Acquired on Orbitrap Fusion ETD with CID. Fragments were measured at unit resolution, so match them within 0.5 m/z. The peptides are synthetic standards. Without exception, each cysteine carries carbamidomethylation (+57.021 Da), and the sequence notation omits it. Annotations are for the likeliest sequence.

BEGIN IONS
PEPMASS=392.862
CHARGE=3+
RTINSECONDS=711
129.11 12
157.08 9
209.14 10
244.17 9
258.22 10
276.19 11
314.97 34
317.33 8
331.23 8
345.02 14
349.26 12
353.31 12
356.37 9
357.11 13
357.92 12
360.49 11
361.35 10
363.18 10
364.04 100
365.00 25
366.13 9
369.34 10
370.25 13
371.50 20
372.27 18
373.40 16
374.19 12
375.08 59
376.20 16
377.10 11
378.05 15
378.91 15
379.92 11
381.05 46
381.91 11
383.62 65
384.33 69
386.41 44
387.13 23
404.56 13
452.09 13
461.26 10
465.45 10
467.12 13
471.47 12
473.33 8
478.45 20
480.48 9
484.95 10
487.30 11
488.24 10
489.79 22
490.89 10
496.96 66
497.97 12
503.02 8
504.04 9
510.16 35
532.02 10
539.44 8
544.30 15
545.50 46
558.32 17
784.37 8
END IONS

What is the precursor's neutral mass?
1175.564 Da, where the mass equals 3 times (m/z − 1.00728).

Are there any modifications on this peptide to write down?
No.

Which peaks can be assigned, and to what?
244.17 [y2+]; 314.97 [y3+]; 487.30 [y5+]; 558.32 [y6+]; 784.37 [y8+]; 461.26 [y9++]; 496.96 [y10++]; 545.50 [y11++]; 364.04 [y11+++]; 467.12 [b10++]; 375.08 [b4-H2O+]; 157.08 [a2+]; 376.20 [b4-H2O+ isotope]

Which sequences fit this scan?
SPAHPEADGAPK 99%

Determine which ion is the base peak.
The ion y11+++ accounts for m/z 364.04: the last 11 residues (PAHPEADGAPK), charge 3+.

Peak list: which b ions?
b10.

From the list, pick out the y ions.
y2, y3, y5, y6, y8, y9, y10 and y11.